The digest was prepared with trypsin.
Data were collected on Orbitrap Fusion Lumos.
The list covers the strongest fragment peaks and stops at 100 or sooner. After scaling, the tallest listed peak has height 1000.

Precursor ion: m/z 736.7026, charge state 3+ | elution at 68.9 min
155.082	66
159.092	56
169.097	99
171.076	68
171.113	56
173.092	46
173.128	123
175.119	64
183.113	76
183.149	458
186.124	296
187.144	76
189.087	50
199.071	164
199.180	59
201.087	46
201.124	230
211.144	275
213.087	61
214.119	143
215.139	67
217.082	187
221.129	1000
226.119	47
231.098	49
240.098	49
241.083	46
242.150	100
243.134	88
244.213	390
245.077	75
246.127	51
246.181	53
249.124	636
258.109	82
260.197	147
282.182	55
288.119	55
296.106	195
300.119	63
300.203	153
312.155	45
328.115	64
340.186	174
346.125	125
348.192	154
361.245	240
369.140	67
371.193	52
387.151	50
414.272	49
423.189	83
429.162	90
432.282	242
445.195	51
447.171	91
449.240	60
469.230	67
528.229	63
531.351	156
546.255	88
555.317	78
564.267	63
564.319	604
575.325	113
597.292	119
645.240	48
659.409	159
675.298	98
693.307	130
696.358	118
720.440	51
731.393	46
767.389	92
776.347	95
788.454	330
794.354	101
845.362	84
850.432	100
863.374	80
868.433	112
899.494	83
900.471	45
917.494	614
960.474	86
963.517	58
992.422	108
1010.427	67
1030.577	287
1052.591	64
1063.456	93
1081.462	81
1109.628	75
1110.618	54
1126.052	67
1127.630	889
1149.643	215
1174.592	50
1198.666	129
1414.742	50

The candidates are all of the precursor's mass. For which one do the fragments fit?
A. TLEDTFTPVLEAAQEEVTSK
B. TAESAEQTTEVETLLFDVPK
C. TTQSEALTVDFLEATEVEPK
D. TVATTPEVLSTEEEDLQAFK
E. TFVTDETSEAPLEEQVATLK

E, i.e. TFVTDETSEAPLEEQVATLK.

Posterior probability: 99%
Fragment matches:
155.082: internal AT-H2O
169.097: internal AP
171.076: internal TS-H2O
171.113: internal VA
173.092: internal AT
173.128: internal VT-CO
183.113: internal VT-H2O
183.149: internal PL-CO
187.144: internal TL-CO
189.087: internal TS
199.071: internal TD-H2O
201.087: internal EA
201.124: internal VT
211.144: internal PL
213.087: internal ET-H2O
215.139: internal TL
217.082: internal TD
221.129: a2
231.098: internal ET
240.098: internal EQ-H2O
243.134: internal LE
245.077: internal DE
249.124: b2
258.109: internal EQ
260.197: y2
282.182: internal APL
288.119: internal SEA
328.115: internal TDE-H2O
340.186: internal PLE
346.125: internal TDE
348.192: b3
361.245: y3
369.140: internal EEQ-H2O
387.151: internal EEQ
414.272: y4-H2O
432.282: y4
445.195: internal VTDE
447.171: internal TDET
449.240: b4
469.230: internal PLEE
531.351: y5
546.255: b5-H2O
555.317: y10-H2O 2+
564.267: b5
564.319: y10 2+
597.292: internal PLEEQ
659.409: y6
675.298: b6-H2O
693.307: b6
696.358: internal PLEEQV
776.347: b7-H2O
788.454: y7
794.354: b7
863.374: b8-H2O
900.471: y8-NH3
917.494: y8
992.422: b9-H2O
1010.427: b9
1030.577: y9
1063.456: b10-H2O
1081.462: b10
1109.628: y10-H2O
1127.630: y10
1198.666: y11
1414.742: y13